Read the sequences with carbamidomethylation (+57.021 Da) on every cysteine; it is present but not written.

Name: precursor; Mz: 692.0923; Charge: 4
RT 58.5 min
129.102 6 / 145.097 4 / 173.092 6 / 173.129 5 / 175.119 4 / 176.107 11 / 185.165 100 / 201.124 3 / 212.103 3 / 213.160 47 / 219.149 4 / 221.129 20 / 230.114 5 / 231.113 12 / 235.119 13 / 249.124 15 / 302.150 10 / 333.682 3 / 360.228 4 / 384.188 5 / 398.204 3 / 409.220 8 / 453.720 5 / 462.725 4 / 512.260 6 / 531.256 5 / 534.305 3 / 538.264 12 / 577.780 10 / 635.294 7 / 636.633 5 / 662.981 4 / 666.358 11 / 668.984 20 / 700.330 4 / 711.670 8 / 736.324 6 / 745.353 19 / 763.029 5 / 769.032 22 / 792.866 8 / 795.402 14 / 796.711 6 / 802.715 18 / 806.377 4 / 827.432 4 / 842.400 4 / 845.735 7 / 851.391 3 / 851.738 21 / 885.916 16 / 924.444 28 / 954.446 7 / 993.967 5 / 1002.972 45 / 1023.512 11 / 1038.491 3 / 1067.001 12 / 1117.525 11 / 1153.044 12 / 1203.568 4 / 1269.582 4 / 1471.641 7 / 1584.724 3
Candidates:
#1 LVFTATGAPHSVISDDMVEEKEFSR	99%
Chemical formula: C121H189N31O41S; Calculated monoisotopic mass: 2764.3378 Da; Precursor mass error: +0.8 ppm; Bond coverage: 21 of 24; Source protein: Glutamyl-tRNA reductase (hemA, A0AA86ALY6); Residues: 247-271; Precursor neutral mass: 2764.340 Da; Order not fixed by the main ion series: L1-V2, S14-D15, F23-S24
Fragment annotation: 145.097 (internal TA-CO), 173.092 (internal TA), 173.129 (internal IS-CO), 175.119 (y1), 185.165 (a2), 201.124 (internal IS), 212.103 (internal ATG-H2O), 213.160 (b2), 221.129 (internal FT-CO), 230.114 (internal ATG), 231.113 (internal FT-H2O), 235.119 (internal PH), 249.124 (internal FT), 333.682 (y5 2+), 360.228 (b3), 398.204 (y6 2+), 409.220 (y3), 453.720 (y7-H2O 2+), 462.725 (y7 2+), 512.260 (y8 2+), 534.305 (internal PHSVI), 538.264 (y4), 577.780 (y9 2+), 635.294 (y10 2+), 636.633 (y16 3+), 666.358 (y5), 668.984 (y17 3+), 711.670 (y19 3+), 736.324 (y12 2+), 745.353 (y20 3+), 769.032 (y21 3+), 792.866 (y13 2+), 795.402 (y6), 802.715 (y22 3+), 842.400 (y14 2+), 851.738 (y23 3+), 885.916 (y15 2+), 924.444 (y7), 954.446 (y16 2+), 993.967 (y17-H2O 2+), 1002.972 (y17 2+), 1023.512 (y8), 1038.491 (y18 2+), 1067.001 (y19 2+), 1117.525 (y20 2+), 1153.044 (y21 2+), 1203.568 (y22 2+), 1269.582 (y10), 1471.641 (y12), 1584.724 (y13)

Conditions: The study's record names Sulfurospirillum multivorans and Sulfurospirillum cavolei NBRC 109482. The proteins had been digested by trypsin. How were the spectra acquired? On Orbitrap Fusion, using HCD.